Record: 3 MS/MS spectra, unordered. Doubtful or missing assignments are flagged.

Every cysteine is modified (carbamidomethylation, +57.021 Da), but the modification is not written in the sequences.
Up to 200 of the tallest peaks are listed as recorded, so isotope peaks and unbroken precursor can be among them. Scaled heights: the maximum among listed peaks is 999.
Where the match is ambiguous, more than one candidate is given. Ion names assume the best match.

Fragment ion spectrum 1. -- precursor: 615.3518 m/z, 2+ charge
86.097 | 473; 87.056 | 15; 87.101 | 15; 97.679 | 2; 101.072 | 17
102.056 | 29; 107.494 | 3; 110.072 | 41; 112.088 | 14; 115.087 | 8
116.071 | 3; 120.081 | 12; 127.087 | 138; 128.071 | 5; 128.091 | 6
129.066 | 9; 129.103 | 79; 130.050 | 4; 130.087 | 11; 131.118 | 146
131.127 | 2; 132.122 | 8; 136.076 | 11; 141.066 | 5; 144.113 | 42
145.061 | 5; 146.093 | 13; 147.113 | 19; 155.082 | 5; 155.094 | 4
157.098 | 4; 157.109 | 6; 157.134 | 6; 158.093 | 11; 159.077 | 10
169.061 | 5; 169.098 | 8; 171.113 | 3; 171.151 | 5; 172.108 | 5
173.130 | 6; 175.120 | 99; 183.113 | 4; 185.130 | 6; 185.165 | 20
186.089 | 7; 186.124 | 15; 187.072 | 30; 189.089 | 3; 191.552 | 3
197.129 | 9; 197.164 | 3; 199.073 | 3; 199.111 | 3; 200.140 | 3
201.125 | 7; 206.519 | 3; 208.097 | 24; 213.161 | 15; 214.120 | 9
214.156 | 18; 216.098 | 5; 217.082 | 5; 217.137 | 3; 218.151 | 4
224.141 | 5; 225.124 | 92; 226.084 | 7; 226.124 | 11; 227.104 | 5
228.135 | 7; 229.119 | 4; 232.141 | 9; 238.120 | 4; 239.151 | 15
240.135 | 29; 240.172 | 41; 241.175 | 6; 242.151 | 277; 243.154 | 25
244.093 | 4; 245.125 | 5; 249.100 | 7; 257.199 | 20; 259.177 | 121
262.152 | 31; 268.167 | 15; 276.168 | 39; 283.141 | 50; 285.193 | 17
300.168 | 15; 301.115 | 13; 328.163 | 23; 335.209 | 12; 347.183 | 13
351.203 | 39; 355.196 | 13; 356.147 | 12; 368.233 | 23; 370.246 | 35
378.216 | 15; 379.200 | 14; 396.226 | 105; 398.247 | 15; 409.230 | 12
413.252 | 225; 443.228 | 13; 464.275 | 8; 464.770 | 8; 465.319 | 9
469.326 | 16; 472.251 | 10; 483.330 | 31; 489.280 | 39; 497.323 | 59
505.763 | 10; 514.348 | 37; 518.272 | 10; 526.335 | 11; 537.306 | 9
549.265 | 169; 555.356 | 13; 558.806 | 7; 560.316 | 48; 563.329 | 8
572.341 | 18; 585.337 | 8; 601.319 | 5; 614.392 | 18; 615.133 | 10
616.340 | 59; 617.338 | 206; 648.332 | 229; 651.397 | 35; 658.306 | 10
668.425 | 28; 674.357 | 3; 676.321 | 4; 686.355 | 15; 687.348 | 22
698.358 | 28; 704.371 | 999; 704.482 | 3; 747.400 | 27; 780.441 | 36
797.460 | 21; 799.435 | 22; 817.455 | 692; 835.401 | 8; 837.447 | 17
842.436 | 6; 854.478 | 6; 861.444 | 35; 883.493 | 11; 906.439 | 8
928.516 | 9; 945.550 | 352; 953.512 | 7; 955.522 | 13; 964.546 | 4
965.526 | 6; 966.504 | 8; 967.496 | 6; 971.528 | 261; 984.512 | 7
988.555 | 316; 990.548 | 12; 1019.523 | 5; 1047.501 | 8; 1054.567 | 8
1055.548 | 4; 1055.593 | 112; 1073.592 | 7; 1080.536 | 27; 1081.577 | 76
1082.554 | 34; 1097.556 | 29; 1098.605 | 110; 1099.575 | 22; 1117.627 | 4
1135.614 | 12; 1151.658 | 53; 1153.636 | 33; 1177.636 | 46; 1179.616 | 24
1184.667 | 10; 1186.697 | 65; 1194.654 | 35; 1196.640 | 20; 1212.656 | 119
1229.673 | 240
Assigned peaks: 86.097 imm(L/I); 87.056 imm(N); 87.101 imm(L/I) M+1; 101.072 imm(Q); 112.088 imm(R-NH3); 129.066 int(GA); 145.061 int(SG); 157.109 y1-H2O; 158.093 y1-NH3; 173.130 int(IS-CO); 175.120 y1; 183.113 int(IS-H2O); 186.089 int(AN); 200.140 int(NL-CO); 201.125 int(IS); 214.156 a2; 216.098 int(SGA); 224.141 b2-H2O; 225.124 b2-NH3; 228.135 int(NL); 242.151 b2; 243.154 b2 M+1; 245.125 y2-NH3; 257.199 int(K[+43.0058]I-CO); 262.152 y2; 285.193 int(K[+43.0058]I); 300.168 y6-H2O(2+); 396.226 b3-NH3; 409.230 y8(2+); 413.252 b3; 472.251 y4-NH3; 489.280 y4; 526.335 b4; 558.806 y10(2+); 560.316 y5; 617.338 y6; 686.355 y7-H2O; 687.348 y7-NH3; 704.371 y7; 817.455 y8; 971.528 y9-NH3; 988.555 y9; 1055.593 b10; 1098.605 y10-H2O
Top hit: IQK[+43.0058]ISGANLSR
Confidence in the match: 90%
Calculated monoisotopic mass: 1228.6888 Da; Error: +0.2 ppm

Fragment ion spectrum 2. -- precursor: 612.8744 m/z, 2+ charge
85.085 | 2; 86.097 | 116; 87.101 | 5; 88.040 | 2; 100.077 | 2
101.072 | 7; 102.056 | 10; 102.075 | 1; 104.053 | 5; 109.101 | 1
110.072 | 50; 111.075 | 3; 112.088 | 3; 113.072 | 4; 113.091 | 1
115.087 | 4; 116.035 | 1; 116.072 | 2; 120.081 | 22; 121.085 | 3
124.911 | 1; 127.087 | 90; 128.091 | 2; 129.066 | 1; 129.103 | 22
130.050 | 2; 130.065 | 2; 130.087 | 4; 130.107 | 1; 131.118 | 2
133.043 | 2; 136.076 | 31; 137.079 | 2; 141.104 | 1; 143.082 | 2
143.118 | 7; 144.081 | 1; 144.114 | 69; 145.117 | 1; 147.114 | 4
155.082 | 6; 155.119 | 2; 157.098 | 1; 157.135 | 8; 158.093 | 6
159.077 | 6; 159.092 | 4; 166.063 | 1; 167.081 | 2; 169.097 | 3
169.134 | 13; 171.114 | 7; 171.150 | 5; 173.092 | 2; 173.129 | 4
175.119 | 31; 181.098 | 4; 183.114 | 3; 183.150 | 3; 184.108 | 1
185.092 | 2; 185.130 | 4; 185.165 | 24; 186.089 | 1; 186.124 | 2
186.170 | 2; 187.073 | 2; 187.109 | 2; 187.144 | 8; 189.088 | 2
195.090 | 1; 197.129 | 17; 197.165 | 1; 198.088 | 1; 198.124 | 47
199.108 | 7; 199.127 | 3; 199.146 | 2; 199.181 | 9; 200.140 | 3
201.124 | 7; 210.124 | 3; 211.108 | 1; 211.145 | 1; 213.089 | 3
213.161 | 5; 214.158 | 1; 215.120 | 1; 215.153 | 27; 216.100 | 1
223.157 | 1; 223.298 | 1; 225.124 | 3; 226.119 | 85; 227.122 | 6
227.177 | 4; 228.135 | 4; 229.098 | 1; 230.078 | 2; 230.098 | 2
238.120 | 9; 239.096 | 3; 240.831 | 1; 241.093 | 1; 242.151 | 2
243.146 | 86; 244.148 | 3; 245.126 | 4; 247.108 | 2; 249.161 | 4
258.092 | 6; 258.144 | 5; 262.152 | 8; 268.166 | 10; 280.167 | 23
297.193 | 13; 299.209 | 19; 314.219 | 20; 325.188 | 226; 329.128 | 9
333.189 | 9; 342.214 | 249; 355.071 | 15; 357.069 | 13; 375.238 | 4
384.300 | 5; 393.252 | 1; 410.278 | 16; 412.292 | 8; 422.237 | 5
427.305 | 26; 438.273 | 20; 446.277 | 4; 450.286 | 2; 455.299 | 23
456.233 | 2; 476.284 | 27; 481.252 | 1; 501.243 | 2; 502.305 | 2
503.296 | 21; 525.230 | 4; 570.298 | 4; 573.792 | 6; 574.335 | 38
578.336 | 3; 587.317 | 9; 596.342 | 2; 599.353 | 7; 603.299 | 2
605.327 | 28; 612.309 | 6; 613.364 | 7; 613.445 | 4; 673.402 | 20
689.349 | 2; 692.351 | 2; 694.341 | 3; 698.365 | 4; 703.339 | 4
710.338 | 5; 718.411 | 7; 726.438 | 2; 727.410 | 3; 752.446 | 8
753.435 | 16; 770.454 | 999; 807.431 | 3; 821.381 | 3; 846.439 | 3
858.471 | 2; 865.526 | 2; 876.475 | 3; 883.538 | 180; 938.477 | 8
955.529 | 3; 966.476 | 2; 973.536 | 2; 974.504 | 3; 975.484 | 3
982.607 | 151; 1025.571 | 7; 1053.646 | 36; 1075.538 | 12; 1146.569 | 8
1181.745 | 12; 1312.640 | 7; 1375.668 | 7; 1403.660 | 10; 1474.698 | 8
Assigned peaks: 86.097 imm(L/I); 87.101 imm(L/I) M+1; 101.072 int(AG-CO); 102.075 int(AG-CO) M+1; 112.088 imm(R-NH3); 129.066 int(AG); 143.118 int(AV-CO); 144.114 a1; 145.117 a1 M+1; 158.093 y1-NH3; 159.077 int(GT); 169.134 int(PV-CO); 171.114 int(AV); 175.119 y1; 183.150 int(IP-CO); 185.165 int(VI-CO); 186.170 int(VI-CO) M+1; 197.129 int(PV); 211.145 int(IP); 213.161 int(VI); 215.153 a2; 226.119 b2-NH3; 227.122 b2-NH3 M+1; 228.135 int(VAG); 242.151 int(AGL); 243.146 b2; 244.148 b2 M+1; 268.166 int(PVA); 314.219 a3; 325.188 b3-NH3; 333.189 y3; 342.214 b3; 427.305 a4; 438.273 b4-NH3; 446.277 y4; 455.299 b4; 503.296 y5; 574.335 y6; 673.402 y7; 752.446 y8-H2O; 753.435 y8-NH3; 770.454 y8; 865.526 y9-H2O; 883.538 y9; 982.607 y10; 1053.646 y11
Top hit: K[+43.0058]AVIPVAGLGTR
Confidence in the match: 70%
Lower-ranked matches: [+43.0058]-KAVIPVAGLGTR (15%)
The fragments leave the site open.

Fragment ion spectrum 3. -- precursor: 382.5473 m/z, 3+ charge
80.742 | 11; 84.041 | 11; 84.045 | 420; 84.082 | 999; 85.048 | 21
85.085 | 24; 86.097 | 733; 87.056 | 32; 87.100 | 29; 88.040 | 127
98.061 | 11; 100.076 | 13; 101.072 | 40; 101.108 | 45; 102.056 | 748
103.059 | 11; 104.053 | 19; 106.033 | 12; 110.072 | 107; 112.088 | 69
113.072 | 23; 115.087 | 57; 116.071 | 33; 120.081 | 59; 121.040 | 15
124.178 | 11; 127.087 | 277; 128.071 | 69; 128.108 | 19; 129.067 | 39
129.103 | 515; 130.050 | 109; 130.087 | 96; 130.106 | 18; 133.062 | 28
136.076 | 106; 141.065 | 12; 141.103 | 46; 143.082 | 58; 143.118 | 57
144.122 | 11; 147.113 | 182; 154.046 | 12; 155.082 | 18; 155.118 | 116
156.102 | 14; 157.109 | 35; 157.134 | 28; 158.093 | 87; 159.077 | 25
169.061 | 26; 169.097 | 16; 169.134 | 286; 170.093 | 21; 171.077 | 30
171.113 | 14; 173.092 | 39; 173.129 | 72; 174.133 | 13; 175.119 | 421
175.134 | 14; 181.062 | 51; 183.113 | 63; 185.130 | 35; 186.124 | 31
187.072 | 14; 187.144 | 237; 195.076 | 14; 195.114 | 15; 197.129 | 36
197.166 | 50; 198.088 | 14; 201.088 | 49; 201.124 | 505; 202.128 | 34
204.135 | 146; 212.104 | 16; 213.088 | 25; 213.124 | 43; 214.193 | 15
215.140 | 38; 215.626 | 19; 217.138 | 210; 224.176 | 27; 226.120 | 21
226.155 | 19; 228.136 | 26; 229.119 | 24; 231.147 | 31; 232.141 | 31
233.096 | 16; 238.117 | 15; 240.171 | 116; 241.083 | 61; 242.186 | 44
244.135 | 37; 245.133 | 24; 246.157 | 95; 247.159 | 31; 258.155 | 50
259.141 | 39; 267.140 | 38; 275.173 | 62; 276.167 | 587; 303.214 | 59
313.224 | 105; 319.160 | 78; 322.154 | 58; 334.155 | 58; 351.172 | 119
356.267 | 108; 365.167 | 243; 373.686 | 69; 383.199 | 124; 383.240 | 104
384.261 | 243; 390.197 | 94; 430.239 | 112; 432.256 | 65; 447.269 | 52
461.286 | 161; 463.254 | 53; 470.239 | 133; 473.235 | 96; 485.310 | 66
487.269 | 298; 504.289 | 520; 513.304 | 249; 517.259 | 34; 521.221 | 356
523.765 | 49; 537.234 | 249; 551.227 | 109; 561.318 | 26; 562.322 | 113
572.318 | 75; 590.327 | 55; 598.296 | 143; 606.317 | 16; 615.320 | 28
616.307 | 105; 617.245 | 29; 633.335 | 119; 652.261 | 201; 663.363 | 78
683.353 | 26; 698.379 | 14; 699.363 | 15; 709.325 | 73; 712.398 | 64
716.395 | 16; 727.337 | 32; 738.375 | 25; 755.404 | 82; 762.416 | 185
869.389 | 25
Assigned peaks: 84.045 imm(E-H2O); 84.082 imm(K-NH3); 85.048 imm(E-H2O) M+1; 85.085 imm(K-NH3) M+1; 86.097 imm(L/I); 87.100 imm(L/I) M+1; 101.108 a1; 102.056 imm(E); 103.059 imm(E) M+1; 112.088 imm(R-NH3); 157.109 y1-H2O; 158.093 y1-NH3; 175.119 y1; 214.193 a2; 215.626 y3-NH3(2+); 224.176 b2-H2O; 242.186 b2; 244.135 y4-NH3(2+); 258.155 y2-H2O; 259.141 y2-NH3; 276.167 y2; 313.224 b3; 356.267 a4; 384.261 b4; 430.239 y3-NH3; 447.269 y3; 485.310 a5; 504.289 y4; 513.304 b5; 615.320 y5-H2O; 616.307 y5-NH3; 633.335 y5; 699.363 b7
Top hit: KIAAEEGK[+43.0058]TR
Confidence in the match: 90%
Calculated monoisotopic mass: 1144.6200 Da; Error: +0.0 ppm

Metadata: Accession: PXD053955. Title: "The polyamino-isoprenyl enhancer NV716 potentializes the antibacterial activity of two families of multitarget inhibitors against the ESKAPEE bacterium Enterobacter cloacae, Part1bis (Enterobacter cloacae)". The sample analysed here came from Enterobacter cloacae. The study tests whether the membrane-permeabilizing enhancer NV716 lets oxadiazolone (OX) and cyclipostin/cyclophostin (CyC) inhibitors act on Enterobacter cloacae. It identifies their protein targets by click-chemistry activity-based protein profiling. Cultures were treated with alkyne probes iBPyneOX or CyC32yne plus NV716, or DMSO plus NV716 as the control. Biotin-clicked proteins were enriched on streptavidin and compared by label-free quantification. The protease here was trypsin. Instrument: Q Exactive Plus. Where isotope peaks gave a fragment's charge, it was converted to its singly charged m/z.